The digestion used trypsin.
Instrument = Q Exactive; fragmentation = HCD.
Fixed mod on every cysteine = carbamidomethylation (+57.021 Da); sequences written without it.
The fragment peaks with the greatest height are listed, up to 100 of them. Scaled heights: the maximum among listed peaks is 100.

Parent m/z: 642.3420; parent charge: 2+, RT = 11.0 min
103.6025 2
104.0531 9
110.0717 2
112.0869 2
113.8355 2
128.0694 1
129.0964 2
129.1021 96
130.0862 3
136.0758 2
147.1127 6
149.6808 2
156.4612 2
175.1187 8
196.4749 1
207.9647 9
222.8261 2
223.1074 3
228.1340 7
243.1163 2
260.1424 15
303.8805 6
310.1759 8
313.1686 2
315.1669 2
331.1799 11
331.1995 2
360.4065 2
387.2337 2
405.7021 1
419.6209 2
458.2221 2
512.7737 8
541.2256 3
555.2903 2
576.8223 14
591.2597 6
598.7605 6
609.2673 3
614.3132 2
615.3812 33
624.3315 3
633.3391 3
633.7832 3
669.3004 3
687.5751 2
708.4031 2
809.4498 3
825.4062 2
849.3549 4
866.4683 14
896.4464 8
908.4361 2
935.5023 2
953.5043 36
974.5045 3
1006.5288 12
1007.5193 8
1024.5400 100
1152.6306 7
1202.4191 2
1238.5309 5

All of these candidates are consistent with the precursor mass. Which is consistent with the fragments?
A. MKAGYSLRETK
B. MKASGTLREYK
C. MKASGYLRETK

B = MKASGTLREYK. b and y ions matched in the spectrum: 8 for A, 13 for B and 10 for C.

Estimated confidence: 0.99
Ions assigned: imm. M (104.05), imm. R-NH3 (112.09), y1-H2O (129.10), y1-NH3 (130.09), imm. Y (136.08), y1 (147.11), b2-NH3 (243.12), b2 (260.14), y2 (310.18), b3-H2O (313.17), b3 (331.18), y9 2+ (512.77), y10 2+ (576.82), precursor-H2O 2+ (633.34), y5 (708.40), y6 (809.45), y7 (866.47), y8-H2O (935.50), y8 (953.50), b9 (974.50), y9-H2O (1006.53), y9-NH3 (1007.52), y9 (1024.54), y10 (1152.63)